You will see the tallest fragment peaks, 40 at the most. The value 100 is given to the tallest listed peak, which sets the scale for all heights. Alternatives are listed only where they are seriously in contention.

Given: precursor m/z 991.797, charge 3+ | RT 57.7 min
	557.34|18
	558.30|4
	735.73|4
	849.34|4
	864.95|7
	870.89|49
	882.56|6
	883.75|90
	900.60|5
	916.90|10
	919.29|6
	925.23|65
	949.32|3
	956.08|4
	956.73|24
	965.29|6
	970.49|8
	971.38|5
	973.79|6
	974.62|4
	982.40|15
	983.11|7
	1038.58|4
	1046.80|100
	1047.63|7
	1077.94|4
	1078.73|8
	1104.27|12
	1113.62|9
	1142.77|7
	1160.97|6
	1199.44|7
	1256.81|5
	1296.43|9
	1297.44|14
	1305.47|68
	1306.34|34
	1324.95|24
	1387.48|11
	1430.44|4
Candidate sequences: {"ISYPDLEEVQTLDDTERGSGGFGSTGKN[+0.9840]": "very weak", "ISYPDLEEVQTLDDTERGSGGFGSTGKN via the M+1 peak": "very weak", "ISYPDLEEVQ[+0.9840]TLDDTERGSGGFGSTGKN": "very weak"}
Observed mass: 2972.369 Da
Ions assigned under the best match: {"y15^2": 735.73, "y25^3": 870.89, "y18^2": 900.60, "b16^2 or y26^3": 925.23, "b9": 1046.80, "b9 13C": 1047.63, "y21^2": 1078.73, "y23^2": 1199.44, "y25^2": 1305.47, "y26^2": 1387.48}

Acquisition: This one is from Mus musculus. Recorded for this sample: strain: BALB/c; material: cochlea. Protease for the digest: trypsin. These are CID spectra acquired on LTQ Orbitrap Velos. MS2 resolution: low (0.5 m/z tolerance).